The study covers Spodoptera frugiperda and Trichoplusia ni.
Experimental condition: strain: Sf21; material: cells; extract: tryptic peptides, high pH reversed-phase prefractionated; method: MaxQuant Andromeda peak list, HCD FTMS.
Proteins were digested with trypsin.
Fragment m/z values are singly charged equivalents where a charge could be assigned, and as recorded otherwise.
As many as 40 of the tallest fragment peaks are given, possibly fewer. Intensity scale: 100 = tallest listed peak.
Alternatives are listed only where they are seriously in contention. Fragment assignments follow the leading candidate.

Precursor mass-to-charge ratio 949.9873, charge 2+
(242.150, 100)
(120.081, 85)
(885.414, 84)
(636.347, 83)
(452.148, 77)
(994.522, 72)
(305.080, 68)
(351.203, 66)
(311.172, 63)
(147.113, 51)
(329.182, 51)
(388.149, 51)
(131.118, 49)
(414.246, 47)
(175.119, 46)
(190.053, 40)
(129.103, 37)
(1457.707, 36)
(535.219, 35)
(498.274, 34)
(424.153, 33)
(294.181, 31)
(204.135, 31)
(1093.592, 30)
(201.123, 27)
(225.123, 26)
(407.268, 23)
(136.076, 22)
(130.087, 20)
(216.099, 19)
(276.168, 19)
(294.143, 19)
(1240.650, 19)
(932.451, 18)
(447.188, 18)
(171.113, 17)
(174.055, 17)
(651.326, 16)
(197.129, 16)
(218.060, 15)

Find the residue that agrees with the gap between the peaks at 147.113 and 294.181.
The gap comes to 147.068. The residue that fits is phenylalanine (F), residue mass 147.068.

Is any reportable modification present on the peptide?
Yes (carbamidomethylation on C6).

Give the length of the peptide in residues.
A total of 17 residues.

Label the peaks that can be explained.
120.081  Imm-F
129.103  y1-H2O
130.087  y1-NH3
147.113  y1
225.123  b2-NH3
242.150  b2
294.181  y2
311.172  b3-H2O
329.182  b3
407.268  y3
994.522  y9
1093.592  y10
1240.650  y11
1457.707  y13

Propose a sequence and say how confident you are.
LQSIGC(+57.02)FVGTSENVLFK (confidence 99%)

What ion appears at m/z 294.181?
The signal at m/z 294.181 corresponds to y2, namely the last 2 residues (FK), charge 1+.

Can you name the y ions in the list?
y1, y2, y3, y9, y10, y11 and y13.